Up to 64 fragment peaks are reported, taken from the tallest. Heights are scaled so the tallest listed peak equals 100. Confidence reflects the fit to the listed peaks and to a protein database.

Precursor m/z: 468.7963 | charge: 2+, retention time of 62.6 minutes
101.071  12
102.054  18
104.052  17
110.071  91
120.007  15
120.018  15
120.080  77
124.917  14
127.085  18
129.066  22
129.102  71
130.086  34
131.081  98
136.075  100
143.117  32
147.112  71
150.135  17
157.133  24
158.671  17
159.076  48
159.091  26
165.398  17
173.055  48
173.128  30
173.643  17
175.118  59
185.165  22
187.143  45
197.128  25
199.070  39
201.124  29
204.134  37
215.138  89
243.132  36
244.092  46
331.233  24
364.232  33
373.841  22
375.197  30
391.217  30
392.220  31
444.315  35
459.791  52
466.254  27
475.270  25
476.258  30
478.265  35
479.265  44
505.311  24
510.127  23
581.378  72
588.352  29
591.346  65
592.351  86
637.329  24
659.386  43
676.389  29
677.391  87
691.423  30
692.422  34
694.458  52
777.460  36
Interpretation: ELIHLALK [99%]
Mods: none; Calculated monoisotopic mass: 935.5804 Da; Precursor mass error: -2.5 ppm; Explained intensity: 35%; Observed mass: 935.578 Da
Annotation:
  147.112 y1+
  331.233 y3+
  444.315 y4+
  581.378 y5+
  694.458 y6+
  243.132 b2+
  677.391 b6+
  129.102 y1-H2O+
  130.086 y1-NH3+
  475.270 b4-H2O+
  588.352 b5-H2O+
  659.386 b6-H2O+
  102.054 a1+
  215.138 a2+
  459.791 p-H2O++
  364.232 internal LIH
  110.071 immonium H

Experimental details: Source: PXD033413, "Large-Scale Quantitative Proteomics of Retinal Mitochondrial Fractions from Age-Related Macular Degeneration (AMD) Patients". Organism(s): Homo sapiens. Experimental condition: material: retinal pigment epithelium, organelle-enriched fraction; clinical group: early AMD (Minnesota Grading System stage 2). Digest: trypsin. Instrument: Orbitrap Fusion Lumos.